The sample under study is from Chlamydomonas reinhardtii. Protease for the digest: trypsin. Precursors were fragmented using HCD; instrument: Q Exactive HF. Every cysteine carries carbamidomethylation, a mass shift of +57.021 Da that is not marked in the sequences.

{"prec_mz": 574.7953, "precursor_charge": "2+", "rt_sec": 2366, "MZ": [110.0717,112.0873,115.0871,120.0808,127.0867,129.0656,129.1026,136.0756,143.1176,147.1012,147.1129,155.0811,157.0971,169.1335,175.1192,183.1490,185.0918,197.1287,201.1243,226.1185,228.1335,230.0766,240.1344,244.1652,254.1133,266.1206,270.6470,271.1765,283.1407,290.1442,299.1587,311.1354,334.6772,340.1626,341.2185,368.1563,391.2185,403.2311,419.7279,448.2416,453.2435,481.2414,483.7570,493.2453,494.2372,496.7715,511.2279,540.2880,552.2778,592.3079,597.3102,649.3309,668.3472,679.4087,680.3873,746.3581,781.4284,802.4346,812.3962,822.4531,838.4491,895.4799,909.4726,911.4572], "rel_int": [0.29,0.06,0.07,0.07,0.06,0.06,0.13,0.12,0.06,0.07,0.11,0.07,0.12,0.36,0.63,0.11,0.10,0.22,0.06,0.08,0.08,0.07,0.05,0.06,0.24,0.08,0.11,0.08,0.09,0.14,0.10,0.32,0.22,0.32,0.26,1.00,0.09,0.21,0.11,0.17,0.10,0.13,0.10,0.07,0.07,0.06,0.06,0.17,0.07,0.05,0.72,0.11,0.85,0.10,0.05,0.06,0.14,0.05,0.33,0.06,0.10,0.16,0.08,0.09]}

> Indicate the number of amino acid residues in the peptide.
A total of 12 residues.

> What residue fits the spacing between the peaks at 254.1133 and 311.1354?
For a gap of 57.0221, the match is glycine (G), with residue mass 57.0215.

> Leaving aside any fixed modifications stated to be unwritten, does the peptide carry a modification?
Yes. On the peptide: cyclisation to pyroglutamate on the N-terminus.

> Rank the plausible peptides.
[Gln->pyro-Glu]-QAAGGLAGHLDR
Probability correct: 99%

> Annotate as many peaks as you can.
110.0717 H immonium | 112.0873 R-NH3 immonium | 129.0656 AG internal | 155.0811 a2 | 175.1192 y1 | 226.1185 a3 | 228.1335 GGL internal | 254.1133 b3 | 283.1407 a4 | 290.1442 y2 | 311.1354 b4 | 334.6772 y6 2+ | 340.1626 a5 | 368.1563 b5 | 391.2185 y7 2+ | 403.2311 y3 | 419.7279 y8 2+ | 448.2416 y9 2+ | 453.2435 a6 | 481.2414 b6 | 483.7570 y10 2+ | 540.2880 y4 | 552.2778 b7 | 597.3102 y5 | 668.3472 y6 | 746.3581 b9 | 781.4284 y7 | 838.4491 y8 | 895.4799 y9

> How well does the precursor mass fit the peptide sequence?
The computed m/z is 574.7940; the error is therefore +2.3 ppm.

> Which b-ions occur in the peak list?
b3, b4, b5, b6, b7 and b9.